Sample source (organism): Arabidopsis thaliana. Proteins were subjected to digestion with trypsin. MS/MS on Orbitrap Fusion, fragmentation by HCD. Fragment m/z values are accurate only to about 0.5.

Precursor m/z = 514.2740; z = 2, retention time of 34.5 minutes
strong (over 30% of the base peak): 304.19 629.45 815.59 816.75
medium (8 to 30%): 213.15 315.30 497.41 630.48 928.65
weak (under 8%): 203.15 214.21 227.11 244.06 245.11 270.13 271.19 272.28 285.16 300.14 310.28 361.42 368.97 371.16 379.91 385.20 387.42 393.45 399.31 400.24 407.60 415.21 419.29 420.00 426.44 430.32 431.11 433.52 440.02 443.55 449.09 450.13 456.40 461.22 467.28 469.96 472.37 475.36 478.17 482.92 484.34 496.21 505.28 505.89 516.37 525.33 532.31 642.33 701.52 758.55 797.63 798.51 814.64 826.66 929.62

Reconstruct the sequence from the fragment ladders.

For precursor m/z 514.2740 and charge 2+: neutral mass 1026.533 Da.

y series (read from the C-terminus; start 19.018, water plus a proton):
y2 304.19: +285.17 = possibly E + R, or V + W
y3 419.29: +115.10 = D
y4 532.31: +113.02 = L/I
y5 629.45: +97.14 = P
y6 758.55: +129.10 = E
y7 815.59: +57.04 = G
y8 928.65: +113.06 = L/I
Delta mass, final y ion to intact peptide (MH+): 98.89 = V

b series, N-terminal end first, starting from the mass of a proton (1.007):
b2 213.15: +212.14 = possibly D + P, or L/I + V
b3 270.13: +56.98 = G
b4 399.31: +129.18 = E
b5 496.21: +96.90 = P

Reading, N- to C-terminus: VLGEPLD<gap 285.17> (unresolved stretches are given as masses). L = Leu or Ile.

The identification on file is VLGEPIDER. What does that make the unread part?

ER accounts for the 285.17 gap (calc. 285.144).
Calculated mass 1026.535 Da; observed 1026.533 Da.

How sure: 99%
Annotation:
304.19  y2
419.29  y3
532.31  y4
629.45  y5
315.30  y5 2+
758.55  y6
815.59  y7
928.65  y8
213.15  b2
270.13  b3
399.31  b4
496.21  b5
630.48  y5 isotope
816.75  y7 isotope
929.62  y8 isotope